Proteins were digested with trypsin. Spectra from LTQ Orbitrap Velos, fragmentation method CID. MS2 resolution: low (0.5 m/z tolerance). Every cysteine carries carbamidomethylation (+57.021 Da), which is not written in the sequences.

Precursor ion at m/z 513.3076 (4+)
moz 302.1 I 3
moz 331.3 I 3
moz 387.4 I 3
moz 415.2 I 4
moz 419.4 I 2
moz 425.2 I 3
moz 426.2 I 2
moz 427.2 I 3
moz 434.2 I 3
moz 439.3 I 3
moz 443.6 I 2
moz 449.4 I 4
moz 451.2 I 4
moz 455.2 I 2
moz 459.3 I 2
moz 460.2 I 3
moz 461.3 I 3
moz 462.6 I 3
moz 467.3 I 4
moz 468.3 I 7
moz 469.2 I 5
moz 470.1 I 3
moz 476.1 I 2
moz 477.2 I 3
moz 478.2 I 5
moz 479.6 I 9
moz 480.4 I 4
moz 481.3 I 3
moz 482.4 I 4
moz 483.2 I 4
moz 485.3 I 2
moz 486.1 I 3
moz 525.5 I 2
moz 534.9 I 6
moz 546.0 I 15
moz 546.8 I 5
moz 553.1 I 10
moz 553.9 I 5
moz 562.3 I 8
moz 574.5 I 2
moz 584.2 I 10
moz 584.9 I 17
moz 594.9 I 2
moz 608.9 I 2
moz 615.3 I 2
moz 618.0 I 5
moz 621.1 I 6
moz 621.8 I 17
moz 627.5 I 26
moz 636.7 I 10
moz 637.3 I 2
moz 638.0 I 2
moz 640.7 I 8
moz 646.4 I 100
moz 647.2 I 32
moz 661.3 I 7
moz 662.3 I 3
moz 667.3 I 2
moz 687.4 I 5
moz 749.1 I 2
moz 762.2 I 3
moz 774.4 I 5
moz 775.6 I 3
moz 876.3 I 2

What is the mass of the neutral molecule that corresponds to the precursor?
The value is 2049.201 Da, the product of (m/z − 1.00728) and 4.

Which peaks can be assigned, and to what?
ion	m/z
y3 +IR(+10)K(+8)	434.2
y4 +Q	562.3
y5 +V	661.3
y6 +L	774.4
y8^2+ +AL	479.6
y10^2+ +WQ	636.7
y13^3+ +LNK(+8)	546.0
y15^3+ +ED	627.5
y16^3+ +G	646.4
b4	415.2
y5 isotope	662.3
y6 isotope	775.6

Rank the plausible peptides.
  LGEDLNK(+8)WQALLVQIR(+10)K(+8) 0.99

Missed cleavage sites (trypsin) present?
There are none.

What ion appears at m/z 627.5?
You are looking at y15^3+ at m/z 627.5, which corresponds to the last 15 residues (EDLNKWQALLVQIRK), charge 3+.